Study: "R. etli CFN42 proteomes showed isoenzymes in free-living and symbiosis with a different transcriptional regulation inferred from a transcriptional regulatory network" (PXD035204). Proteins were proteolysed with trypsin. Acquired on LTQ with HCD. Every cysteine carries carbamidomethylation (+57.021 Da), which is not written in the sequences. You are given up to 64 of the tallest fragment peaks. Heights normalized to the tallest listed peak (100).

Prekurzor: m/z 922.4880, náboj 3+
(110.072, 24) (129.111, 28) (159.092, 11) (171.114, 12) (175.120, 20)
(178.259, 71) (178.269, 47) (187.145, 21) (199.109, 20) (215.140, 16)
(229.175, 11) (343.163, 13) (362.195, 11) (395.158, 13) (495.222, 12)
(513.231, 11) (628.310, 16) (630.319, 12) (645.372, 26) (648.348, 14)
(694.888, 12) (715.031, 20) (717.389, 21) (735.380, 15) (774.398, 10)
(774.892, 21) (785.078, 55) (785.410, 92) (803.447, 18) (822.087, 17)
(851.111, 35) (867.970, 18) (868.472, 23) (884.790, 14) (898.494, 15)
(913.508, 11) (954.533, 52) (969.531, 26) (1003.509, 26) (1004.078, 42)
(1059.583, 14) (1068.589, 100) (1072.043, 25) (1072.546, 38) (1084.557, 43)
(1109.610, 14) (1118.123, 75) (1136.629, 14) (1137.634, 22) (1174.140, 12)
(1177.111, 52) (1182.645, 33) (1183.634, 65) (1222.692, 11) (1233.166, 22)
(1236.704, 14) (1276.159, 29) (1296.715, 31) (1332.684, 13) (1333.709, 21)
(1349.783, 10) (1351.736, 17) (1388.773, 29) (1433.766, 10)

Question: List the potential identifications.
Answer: ITPTPLHSDADIAHLVDALHSLWSR
Match confidence: 99%

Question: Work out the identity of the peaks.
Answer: 110.072 (immonium H) | 159.092 (immonium W) | 175.120 (y1) | 187.145 (a2) | 215.140 (b2) | 648.348 (y5) | 717.389 (y12++) | 735.380 (b14++) | 785.410 (y6) | 851.111 (y23+++) | 884.790 (y24+++) | 898.494 (y7) | 969.531 (y8) | 1003.509 (y18++) | 1072.043 (y19++) | 1072.546 (y19++ 13C) | 1084.557 (y9) | 1177.111 (y21++) | 1183.634 (y10) | 1276.159 (y23++) | 1296.715 (y11) | 1332.684 (b13) | 1433.766 (y12)